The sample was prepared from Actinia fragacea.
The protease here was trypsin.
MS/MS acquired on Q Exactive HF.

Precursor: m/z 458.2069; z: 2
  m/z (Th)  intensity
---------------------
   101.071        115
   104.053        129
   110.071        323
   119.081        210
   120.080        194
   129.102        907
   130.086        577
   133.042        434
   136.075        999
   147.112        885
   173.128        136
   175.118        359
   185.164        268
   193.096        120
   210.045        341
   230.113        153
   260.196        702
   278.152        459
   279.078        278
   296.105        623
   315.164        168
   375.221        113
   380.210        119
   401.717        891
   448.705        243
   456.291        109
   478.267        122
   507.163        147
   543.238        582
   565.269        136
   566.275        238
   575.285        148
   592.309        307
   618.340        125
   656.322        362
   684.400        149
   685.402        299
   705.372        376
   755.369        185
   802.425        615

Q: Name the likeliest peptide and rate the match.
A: C[Carbamidomethyl]YNSIMK
How sure: almost certain, 99%

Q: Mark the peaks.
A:
104.053 → Imm-M
129.102 → y1-H2O
130.086 → y1-NH3
133.042 → a1
136.075 → Imm-Y
147.112 → y1
278.152 → y2
296.105 → a2
315.164 → int(NSI)
478.267 → y4
507.163 → b4-H2O
575.285 → y5-NH3
592.309 → y5
755.369 → y6

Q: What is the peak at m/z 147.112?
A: At m/z 147.112 the ion is y1, which denotes the last residue (K), charge 1+.

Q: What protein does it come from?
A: Actin, cytoplasmic-like (LOC116301916, A0A6P8IJM9, Actinia tenebrosa), residues 279 to 285.

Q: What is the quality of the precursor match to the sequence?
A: The calculated m/z is 458.2068, so the error is +0.3 ppm.

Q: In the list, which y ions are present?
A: y1, y2, y4, y5 and y6.